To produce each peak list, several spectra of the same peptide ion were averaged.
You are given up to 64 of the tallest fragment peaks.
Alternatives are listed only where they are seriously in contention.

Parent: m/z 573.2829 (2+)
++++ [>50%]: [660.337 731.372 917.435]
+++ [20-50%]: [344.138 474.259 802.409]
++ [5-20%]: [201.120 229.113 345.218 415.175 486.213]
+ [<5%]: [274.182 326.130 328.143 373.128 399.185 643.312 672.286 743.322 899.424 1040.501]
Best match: DIDAAWEAVR [99%]
Mods: none | Calculated mass: 1144.5513 Da | Explained intensity: 96% | Bonds covered: 7 of 9
Fragment matches: [(201.120, "a2"), (229.113, "b2"), (274.182, "y2"), (326.130, "b3-18"), (344.138, "b3"), (345.218, "y3"), (415.175, "b4"), (474.259, "y4"), (486.213, "b5"), (643.312, "y5-17"), (660.337, "y5"), (672.286, "b6"), (731.372, "y6"), (802.409, "y7"), (899.424, "y8-18"), (917.435, "y8")]

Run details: The sample was prepared from Zea mays. Fragmentation was done with CID.